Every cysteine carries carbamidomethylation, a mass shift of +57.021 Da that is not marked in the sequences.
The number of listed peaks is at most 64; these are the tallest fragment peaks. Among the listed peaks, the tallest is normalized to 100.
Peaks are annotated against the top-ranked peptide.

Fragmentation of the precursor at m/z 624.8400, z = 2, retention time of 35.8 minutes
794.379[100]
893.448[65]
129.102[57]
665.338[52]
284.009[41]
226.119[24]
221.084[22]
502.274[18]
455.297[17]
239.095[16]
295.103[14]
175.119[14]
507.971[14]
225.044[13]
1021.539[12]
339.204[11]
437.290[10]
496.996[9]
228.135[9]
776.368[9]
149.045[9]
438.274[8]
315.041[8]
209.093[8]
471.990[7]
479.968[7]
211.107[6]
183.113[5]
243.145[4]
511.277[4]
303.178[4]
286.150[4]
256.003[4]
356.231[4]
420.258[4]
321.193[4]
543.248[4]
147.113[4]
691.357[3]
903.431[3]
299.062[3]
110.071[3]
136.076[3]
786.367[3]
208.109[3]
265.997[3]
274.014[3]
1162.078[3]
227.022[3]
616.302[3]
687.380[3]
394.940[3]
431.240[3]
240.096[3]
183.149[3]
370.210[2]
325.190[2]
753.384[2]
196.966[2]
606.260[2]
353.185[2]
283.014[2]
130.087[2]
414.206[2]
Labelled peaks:
| m/z | ion |
|---|---|
| 175.12 | y1 |
| 303.18 | y2 |
| 431.24 | y3 |
| 502.27 | y4 |
| 665.34 | y5 |
| 794.38 | y6 |
| 893.45 | y7 |
| 1021.54 | y8 |
| 511.28 | y8++ |
| 228.14 | b2 |
| 356.23 | b3 |
| 455.30 | b4 |
| 286.15 | y2-NH3 |
| 414.21 | y3-NH3 |
| 776.37 | y6-H2O |
| 211.11 | b2-NH3 |
| 339.20 | b3-NH3 |
| 437.29 | b4-H2O |
| 438.27 | b4-NH3 |
| 243.15 | int. NK |
| 136.08 | Imm-Y |
Possible sequences:
1) LNKVEYAQQR [confident, 99%]
Cleavages seen: 8 of 9
Protein match: Transmembrane protein 9B (TMEM9B, Q9NQ34)
Protein's organism: Homo sapiens
Neutral mass: 1247.665 Da

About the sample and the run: Species of origin: Homo sapiens. Precursors were fragmented using HCD.